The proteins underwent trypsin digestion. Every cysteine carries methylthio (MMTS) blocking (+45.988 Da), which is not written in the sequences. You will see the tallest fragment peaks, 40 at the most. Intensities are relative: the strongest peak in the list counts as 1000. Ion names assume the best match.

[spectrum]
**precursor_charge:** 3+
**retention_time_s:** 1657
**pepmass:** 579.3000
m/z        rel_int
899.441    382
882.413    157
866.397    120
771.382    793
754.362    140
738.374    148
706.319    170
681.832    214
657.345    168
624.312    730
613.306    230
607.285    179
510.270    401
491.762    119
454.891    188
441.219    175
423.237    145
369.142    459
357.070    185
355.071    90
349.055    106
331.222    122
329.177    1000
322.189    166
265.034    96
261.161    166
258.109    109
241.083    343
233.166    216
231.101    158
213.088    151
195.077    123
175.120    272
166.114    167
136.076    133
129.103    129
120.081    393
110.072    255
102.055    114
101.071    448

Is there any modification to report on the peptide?
Modifications to report: none.

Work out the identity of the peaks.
{"175.120": "y1 +R", "331.222": "y2 +R", "166.114": "y2^2+", "657.345": "y5 +PND", "329.177": "y5^2+", "491.762": "y8^2+ +PID", "613.306": "y10^2+ +NE", "681.832": "y11^2+ +H", "454.891": "y11^3+", "738.374": "y12^2+ +I", "261.161": "b2 +FL", "754.362": "y6-H2O", "233.166": "a2", "102.055": "imm. E", "110.072": "imm. H", "120.081": "imm. F"}

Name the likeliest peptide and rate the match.
FLIHNEPIDPNDRR (confident)